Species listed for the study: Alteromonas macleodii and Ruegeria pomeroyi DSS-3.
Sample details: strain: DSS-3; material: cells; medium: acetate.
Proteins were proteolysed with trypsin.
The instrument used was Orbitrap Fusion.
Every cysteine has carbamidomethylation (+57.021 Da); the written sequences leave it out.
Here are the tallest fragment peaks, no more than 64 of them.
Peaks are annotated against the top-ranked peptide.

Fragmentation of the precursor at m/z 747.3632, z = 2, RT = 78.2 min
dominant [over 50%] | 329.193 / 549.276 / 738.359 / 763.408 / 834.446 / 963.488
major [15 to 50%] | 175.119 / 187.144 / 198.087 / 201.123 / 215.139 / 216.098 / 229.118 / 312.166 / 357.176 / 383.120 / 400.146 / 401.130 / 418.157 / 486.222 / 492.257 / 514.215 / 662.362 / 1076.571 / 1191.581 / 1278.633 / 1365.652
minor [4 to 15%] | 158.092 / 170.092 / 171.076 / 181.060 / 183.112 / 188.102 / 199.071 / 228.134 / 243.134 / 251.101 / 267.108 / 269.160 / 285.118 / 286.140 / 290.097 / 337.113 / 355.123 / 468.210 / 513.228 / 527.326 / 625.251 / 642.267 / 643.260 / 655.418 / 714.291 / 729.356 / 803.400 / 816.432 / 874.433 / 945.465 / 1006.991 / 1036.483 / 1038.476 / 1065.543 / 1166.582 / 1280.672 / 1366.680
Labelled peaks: y(1) +R at 175.119, y(3) +PG at 329.193, y(4) +Y at 492.257, y(5) +G at 549.276, y(6) +L at 662.362, y(7) +T at 763.408, y(8) +A at 834.446, y(9) +E at 963.488, y(10) +I at 1076.571, y(12) +SD at 1278.633, y(13) +S at 1365.652, b(2) +QS at 216.098, b(4) +SD at 418.157, y(1)-NH3 at 158.092, y(3)-NH3 at 312.166, y(8)-H2O at 816.432, b(2)-H2O at 198.087, b(2)-NH3 at 199.071, b(3)-H2O at 285.118, b(4)-H2O at 400.146, b(4)-NH3 at 401.130, b(5)-H2O at 513.228, b(5)-NH3 at 514.215, b(6)-H2O at 642.267, b(6)-NH3 at 643.260, b(7)-NH3 at 714.291, a(2) at 188.102, p-H2O^2 at 738.359, internal-TL-CO at 187.144, internal-DI-CO at 201.123, internal-TL at 215.139, internal-DI at 229.118, internal-IE at 243.134, internal-SSD at 290.097
Top candidate: QSSDIEATLGYPGR
Estimated probability: 99%
Could also be: none in contention
Formula: C63H100N18O24; Theoretical neutral mass: 1492.7158 Da; Precursor error: -2.6 ppm; Intensity explained: 80%; Backbone bonds with an ion: 11 of 13; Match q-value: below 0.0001; Source protein: Glutamate 5-kinase (proB, Q5LRY5); Species: Ruegeria pomeroyi; Order taken from the database: S3-D4, P12-G13